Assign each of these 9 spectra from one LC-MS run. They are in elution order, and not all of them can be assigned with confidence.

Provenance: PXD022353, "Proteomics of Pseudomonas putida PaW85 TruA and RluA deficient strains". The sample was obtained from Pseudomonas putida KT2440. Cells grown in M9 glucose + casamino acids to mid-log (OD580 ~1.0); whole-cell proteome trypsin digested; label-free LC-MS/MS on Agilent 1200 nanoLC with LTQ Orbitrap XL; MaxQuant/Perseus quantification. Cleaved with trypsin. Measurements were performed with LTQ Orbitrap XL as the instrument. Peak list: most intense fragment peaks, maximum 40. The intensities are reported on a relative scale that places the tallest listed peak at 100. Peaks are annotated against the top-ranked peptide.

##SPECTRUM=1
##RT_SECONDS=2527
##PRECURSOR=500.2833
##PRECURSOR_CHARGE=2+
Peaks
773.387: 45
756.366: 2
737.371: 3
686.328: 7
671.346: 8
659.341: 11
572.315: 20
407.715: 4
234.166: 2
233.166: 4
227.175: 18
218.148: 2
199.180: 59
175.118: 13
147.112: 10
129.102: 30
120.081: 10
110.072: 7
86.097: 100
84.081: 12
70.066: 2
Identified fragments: imm. P = 70.066, imm. L/I = 86.097, y1 = 175.118, a2 = 199.180, b2 = 227.175, y5 = 572.315, y6 = 659.341, y7-NH3 = 756.366, y7 = 773.387
Top candidate: IINSPTAQR, probability 80% / anything else, probability 20%

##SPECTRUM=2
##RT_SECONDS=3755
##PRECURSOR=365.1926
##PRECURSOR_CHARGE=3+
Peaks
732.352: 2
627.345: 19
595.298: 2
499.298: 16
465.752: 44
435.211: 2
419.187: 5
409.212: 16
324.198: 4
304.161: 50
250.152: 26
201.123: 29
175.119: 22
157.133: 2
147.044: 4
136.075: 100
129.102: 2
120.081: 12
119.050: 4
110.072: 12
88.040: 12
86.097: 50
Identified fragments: imm. L/I = 86.097, imm. D = 88.040, imm. Y = 136.075, y1 = 175.119, y2 = 304.161, y6^2 = 409.212, y3 = 419.187, y7^2 = 465.752
Top candidate: YLRELDER, probability 95%
Mods: none
Intensity explained: 69%
Protein's organism: Pseudomonas putida

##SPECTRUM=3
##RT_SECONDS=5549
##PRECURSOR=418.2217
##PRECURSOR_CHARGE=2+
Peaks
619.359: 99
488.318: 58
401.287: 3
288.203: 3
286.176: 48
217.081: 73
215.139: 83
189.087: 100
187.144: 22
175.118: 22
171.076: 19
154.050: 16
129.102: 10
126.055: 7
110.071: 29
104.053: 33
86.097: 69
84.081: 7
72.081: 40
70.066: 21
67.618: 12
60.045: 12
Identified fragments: a1 = 60.045, imm. L/I = 86.097, imm. M = 104.053, y1 = 175.118, a2 = 189.087, b2 = 217.081, y2 = 288.203, y3 = 401.287, y4 = 488.318, y5 = 619.359
Top candidate: SEMSILR, probability 95%
Mods: none
Intensity explained: 60%
Protein's organism: Pseudomonas putida

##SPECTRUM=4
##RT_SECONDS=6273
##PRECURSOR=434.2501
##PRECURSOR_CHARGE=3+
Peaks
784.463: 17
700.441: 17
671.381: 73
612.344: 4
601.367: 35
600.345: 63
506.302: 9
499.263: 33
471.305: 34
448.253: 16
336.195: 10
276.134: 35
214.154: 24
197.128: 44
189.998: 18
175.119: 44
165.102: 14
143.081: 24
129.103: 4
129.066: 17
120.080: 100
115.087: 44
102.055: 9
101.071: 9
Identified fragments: a1 = 101.071, imm. E = 102.055, imm. F = 120.080, y1-H2O = 129.103, a2 = 214.154, internal FQ = 276.134, y6^2 = 336.195, y8-NH3^2 = 448.253, y4 = 471.305, b4-H2O = 499.263, y5 = 600.345, b5-H2O = 612.344, y6 = 671.381, y7 = 784.463
Top candidate: QIFQIAEARPK, probability 90%
Mods: none
Intensity explained: 62%
Protein's organism: Pseudomonas putida

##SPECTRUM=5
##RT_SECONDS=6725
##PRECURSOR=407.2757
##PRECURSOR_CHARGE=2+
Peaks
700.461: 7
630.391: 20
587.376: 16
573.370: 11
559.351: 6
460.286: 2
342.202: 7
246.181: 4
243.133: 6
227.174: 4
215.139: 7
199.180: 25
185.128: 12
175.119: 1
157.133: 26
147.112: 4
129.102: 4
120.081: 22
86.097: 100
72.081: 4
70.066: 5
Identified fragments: imm. V = 72.081, imm. L/I = 86.097, y1-H2O = 129.102, y1 = 147.112, a2 = 199.180, internal IE-CO = 215.139, b2 = 227.174, internal IE = 243.133, y2 = 246.181, internal IEV = 342.202, y5 = 587.376, y6 = 700.461
Top candidate: IIEVLVK, probability 65% / anything else, probability 35%

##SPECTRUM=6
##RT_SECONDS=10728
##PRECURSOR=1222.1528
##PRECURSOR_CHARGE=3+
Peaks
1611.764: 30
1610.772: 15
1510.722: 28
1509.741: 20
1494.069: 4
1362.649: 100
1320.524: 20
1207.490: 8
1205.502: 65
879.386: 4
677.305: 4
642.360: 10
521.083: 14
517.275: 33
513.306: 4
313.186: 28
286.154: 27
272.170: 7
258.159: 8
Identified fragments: -
Top candidate: unidentified

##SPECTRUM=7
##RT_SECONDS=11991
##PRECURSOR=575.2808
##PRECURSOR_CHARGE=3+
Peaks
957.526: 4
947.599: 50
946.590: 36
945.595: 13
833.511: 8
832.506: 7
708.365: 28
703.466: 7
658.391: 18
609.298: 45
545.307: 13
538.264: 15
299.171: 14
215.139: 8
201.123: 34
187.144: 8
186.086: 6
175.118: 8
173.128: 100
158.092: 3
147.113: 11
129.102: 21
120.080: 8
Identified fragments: imm. F = 120.080, a2 = 158.092, y1 = 175.118, b2 = 186.086, b3 = 299.171, y4 = 538.264, y5 = 609.298, y6 = 708.365
Top candidate: NAIMAADDTLVASFER, probability 90%
Mods: none
Intensity explained: 27%

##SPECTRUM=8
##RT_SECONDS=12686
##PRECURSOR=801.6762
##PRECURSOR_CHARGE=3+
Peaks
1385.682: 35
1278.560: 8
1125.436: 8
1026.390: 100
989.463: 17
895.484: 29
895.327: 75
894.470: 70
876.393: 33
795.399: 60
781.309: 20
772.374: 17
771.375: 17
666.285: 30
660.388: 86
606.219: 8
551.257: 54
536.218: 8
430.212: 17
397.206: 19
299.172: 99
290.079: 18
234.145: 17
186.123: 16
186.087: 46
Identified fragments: -
Top candidate: no reliable match

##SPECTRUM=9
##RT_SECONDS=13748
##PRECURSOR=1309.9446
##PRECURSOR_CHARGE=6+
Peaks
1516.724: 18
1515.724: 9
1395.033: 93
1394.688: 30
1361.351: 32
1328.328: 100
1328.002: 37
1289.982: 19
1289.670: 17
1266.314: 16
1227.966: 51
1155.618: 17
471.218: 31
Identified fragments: -
Top candidate: no confident match